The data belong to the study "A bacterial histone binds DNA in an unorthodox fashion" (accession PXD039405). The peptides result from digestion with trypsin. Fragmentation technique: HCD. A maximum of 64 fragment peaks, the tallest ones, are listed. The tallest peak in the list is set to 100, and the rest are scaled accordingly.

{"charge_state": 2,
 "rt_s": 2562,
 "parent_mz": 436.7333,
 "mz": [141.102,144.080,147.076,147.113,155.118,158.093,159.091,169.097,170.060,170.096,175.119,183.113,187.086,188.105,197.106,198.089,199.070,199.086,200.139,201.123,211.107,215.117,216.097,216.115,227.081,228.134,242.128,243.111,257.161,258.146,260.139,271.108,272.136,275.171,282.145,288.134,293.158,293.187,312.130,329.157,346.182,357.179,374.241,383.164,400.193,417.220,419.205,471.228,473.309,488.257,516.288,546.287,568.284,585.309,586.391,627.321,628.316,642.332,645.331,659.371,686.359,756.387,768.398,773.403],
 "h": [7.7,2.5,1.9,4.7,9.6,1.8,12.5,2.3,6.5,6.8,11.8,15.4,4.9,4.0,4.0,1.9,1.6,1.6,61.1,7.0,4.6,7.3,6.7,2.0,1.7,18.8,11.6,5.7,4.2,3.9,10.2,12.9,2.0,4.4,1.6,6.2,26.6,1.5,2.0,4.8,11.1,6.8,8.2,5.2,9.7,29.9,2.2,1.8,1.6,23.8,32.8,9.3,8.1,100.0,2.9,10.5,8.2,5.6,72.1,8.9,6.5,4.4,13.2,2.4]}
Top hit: NIEVAGNR
How sure: 99%
Could also be: -
Modifications: none
Elemental formula: C35H61N13O13
Calculated mass: 871.4512 Da
Matched intensity: 41%
Backbone bonds with an ion: 5 of 7
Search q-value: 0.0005
Taxon: Bdellovibrio bacteriovorus
Stretches of unproven order: N1-I2, G6-N7
What each peak is:
158.093	y1-NH3
175.119	y1
200.139	a2
211.107	b2-NH3
228.134	b2
243.111	int AGN
272.136	y2-NH3
329.157	y3-NH3
346.182	y3
357.179	b3
400.193	y4-NH3
417.220	y4
516.288	y5
627.321	y6-H2O
645.331	y6